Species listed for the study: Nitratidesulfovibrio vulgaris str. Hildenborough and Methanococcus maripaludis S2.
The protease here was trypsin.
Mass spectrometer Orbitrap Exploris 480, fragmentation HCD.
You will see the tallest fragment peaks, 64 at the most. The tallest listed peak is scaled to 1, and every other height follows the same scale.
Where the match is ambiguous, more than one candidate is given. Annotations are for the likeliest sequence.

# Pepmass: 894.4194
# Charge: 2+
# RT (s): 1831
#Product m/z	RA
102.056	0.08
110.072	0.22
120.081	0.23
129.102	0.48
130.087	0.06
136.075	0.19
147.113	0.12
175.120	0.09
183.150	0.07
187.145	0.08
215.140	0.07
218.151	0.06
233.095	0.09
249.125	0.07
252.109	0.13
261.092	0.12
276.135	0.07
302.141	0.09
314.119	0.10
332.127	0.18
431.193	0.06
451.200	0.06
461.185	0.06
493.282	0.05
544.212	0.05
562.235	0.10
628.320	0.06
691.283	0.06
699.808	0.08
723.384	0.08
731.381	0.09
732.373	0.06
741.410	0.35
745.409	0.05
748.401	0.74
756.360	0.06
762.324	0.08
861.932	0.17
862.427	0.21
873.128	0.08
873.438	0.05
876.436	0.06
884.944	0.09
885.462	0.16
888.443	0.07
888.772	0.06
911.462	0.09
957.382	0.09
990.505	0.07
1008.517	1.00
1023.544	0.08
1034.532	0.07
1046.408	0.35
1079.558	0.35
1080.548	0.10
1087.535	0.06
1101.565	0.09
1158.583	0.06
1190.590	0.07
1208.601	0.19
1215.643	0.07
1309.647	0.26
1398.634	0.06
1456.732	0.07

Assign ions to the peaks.
y1 (147.113), y2 (218.151), y4 (493.282), y7 (748.401), y8 (911.462), y9 (1008.517), y10 (1079.558), y11 (1208.601), y12 (1309.647), b2 (261.092), b3 (332.127), y1-H2O (129.102), y1-NH3 (130.087), y7-NH3 (731.381), y9-H2O (990.505), y11-H2O (1190.590), b3-H2O (314.119), b4-H2O (461.185), b5-H2O (562.235), b6-H2O (691.283), a1 (102.056), a2 (233.095), int. FT (249.125), int. FQ (276.135), int. MAFT (451.200), imm F (120.081), imm Y (136.075)

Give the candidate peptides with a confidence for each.
EMAFTEAPYPGTFQAK [99%]

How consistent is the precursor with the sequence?
Expected m/z 894.4191; deviation +0.3 ppm.

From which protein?
Hydroxyethylthiazole kinase (thiM, Q6LY53, Methanococcus maripaludis), residues 227 to 242.